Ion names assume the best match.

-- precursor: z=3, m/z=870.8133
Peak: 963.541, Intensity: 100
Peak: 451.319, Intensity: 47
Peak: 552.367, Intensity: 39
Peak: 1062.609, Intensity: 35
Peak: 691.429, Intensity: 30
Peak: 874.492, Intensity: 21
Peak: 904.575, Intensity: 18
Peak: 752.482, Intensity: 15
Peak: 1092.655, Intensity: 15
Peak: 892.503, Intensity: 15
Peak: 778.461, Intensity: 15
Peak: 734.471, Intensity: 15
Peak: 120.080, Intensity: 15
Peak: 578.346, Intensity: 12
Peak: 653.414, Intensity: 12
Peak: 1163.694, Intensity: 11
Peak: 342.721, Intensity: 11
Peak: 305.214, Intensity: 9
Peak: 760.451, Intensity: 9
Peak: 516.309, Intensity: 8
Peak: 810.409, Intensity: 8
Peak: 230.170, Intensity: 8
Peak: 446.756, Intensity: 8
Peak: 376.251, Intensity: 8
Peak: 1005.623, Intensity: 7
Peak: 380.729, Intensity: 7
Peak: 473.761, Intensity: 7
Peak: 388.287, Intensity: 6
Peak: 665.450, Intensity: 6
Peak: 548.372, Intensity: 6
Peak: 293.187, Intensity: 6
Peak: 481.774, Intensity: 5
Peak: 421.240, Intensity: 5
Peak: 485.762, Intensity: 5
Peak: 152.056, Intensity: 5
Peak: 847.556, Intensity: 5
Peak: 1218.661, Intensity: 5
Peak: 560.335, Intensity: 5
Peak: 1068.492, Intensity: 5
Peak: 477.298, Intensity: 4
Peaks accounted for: 451.319 y1, 552.367 y2, 665.450 y3, 376.251 b1, 477.298 b2, 578.346 b3, 691.429 b4, 778.461 b5, 892.503 b6, 963.541 b7, 1062.609 b8, 734.471 y4-H3PO4, 847.556 y5-H3PO4, 904.575 y6-H3PO4, 1005.623 y7-H3PO4, 1092.655 y8-H3PO4, 1163.694 y9-H3PO4, 560.335 b3-H2O, 760.451 b5-H2O, 874.492 b6-H2O, 1218.661 b10-H2O, 305.214 whole tag
Ranking: {"(tmtpro)-ATTLSNAVSSLASTGLS(ph)LTK(tmtpro)": "good, 95%"}
Modifications: a TMTpro tag on the N-terminus, phosphorylation on S17 and a TMTpro tag on K20 | Molecular formula: C97[13C]14H195N24[15N]4O40P | Calculated monoisotopic mass: 2609.4174 Da | Precursor mass error: +0.3 ppm | Matched intensity: 75% | Bond coverage: 11 of 19 | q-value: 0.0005 | Taxon: Mus musculus

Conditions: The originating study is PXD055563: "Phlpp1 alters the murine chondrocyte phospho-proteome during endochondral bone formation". Derived from Mus musculus. The sample: material: chondrocytes; extract: phosphopeptide enriched (Fe-NTA); fraction: 12. Cleavage enzyme: trypsin. Note that the instrument was Orbitrap Fusion Lumos.